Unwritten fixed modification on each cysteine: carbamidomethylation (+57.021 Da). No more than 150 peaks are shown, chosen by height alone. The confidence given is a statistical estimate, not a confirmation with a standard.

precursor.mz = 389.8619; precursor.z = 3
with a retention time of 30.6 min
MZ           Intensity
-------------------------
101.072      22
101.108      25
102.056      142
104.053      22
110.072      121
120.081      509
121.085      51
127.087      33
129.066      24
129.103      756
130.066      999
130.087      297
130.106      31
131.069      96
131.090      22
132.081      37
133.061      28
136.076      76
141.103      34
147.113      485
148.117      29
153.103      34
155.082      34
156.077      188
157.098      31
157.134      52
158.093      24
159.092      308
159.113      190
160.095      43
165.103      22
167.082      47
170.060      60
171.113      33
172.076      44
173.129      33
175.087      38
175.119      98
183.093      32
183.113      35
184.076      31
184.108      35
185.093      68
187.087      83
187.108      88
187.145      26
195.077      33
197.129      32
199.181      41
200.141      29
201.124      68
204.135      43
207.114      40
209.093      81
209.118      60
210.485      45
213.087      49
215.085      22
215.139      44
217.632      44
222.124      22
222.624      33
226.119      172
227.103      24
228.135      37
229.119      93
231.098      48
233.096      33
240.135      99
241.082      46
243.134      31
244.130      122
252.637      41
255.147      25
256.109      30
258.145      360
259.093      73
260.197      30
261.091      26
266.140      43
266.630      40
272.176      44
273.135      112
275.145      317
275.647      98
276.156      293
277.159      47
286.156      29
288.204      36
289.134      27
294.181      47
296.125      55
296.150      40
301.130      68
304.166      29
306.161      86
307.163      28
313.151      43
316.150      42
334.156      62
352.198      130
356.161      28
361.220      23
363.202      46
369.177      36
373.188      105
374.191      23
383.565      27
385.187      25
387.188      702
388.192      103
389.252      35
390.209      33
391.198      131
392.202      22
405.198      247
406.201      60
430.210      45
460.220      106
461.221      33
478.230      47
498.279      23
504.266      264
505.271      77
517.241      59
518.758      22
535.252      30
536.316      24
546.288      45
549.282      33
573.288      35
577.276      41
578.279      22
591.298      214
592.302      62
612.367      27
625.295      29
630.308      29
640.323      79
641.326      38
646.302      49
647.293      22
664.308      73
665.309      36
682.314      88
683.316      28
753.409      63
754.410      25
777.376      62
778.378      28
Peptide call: DKFWSVEEK (confidence 99%)
Mods: none
Molecular formula: C54H78N12O17
Bonds covered: 7 of 8
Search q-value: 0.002
Protein: Drebrin-like protein B (LOC116297894, A0A6P8I2N6)
Position in protein: 175-183
Measured neutral mass: 1166.564 Da
Matched peaks: 147.113 is y1 +K; 276.156 is y2 +E; 405.198 is y3 +E; 504.266 is y4 +V; 252.637 is y4^2; 591.298 is y5 +S; 296.150 is y5^2; 777.376 is y6 +W; 244.130 is b2 +DK; 577.276 is b4 +FW; 664.308 is b5 +S; 129.103 is y1-18; 130.087 is y1-17; 258.145 is y2-18; 130.066 is y2-17^2; 387.188 is y3-18; 573.288 is y5-18; 226.119 is b2-18; 227.103 is b2-17; 373.188 is b3-18; 646.302 is b5-18; 363.202 is a3; 549.282 is a4; 159.113 is int SV-28; 187.108 is int SV; 201.124 is int VE-28; 229.119 is int VE; 231.098 is int EE-28; 241.082 is int EE-18; 259.093 is int EE; 306.161 is int FW-28; 316.150 is int SVE; 334.156 is int FW; 101.108 is K immonium; 102.056 is E immonium; 120.081 is F immonium; 159.092 is W immonium; 121.085 is F immonium isotope; 130.106 is y1-18 isotope; 131.090 is y1-17 isotope; 148.117 is y1 isotope; 160.095 is W immonium isotope; 277.159 is y2 isotope; 307.163 is int FW-28 isotope; 374.191 is b3-18 isotope; 388.192 is y3-18 isotope; 406.201 is y3 isotope; 505.271 is y4 isotope; 578.279 is b4 isotope; 592.302 is y5 isotope; 665.309 is b5 isotope; 778.378 is y6 isotope

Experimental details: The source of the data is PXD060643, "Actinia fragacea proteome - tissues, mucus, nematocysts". The sample under study is from Actinia fragacea. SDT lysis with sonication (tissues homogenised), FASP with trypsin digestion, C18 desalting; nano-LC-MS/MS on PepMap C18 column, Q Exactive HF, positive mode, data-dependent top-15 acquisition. The sample: extract: SDT buffer protein extract, trypsin digest. Enzyme: trypsin. Instrument used: Q Exactive HF. Fragmentation used: HCD.